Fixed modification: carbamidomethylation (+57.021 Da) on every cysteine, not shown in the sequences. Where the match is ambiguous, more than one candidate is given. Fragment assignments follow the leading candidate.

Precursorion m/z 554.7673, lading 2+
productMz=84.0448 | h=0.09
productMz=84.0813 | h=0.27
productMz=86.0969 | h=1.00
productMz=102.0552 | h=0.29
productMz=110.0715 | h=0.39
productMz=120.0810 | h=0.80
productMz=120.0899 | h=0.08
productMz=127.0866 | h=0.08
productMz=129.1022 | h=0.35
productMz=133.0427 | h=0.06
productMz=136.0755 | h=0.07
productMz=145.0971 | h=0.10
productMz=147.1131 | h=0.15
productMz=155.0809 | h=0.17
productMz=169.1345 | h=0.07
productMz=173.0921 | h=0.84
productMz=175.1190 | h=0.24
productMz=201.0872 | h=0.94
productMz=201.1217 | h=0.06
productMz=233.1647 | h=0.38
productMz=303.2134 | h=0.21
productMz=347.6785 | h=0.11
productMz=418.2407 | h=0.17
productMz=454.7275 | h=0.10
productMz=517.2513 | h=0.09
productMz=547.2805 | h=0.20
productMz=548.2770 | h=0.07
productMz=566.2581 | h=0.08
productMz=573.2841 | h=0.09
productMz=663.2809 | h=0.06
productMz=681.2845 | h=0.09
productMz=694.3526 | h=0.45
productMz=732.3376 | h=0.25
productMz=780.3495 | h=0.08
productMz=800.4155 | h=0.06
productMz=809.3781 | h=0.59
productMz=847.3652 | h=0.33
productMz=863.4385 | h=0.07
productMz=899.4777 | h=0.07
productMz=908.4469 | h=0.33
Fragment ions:
imm E-H2O 84.04
imm K-NH3 84.08
imm E 102.06
imm F 120.08
y1-H2O 129.10
y1 147.11
a2 173.09
b2 201.09
y2 303.21
y5++ 347.68
y3 418.24
y7++ 454.73
y4 547.28
y5 694.35
y6 809.38
y7 908.45
Leading candidate: AEVDFEDRK (prob. 99%)
PTMs: none
Cleavages seen: 7 of 8
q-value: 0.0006
Protein: Uncharacterized protein (DPMN_118122, A0A9D4JN80)
Residues: 3476-3484
Organism: Dreissena polymorpha
Measured neutral mass: 1107.520 Da
Order not shown by the fragments: A1-E2

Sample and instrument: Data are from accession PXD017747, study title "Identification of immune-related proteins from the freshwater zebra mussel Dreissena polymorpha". The sample was prepared from Dreissena polymorpha. Digested with trypsin. Spectra were acquired on Q Exactive HF.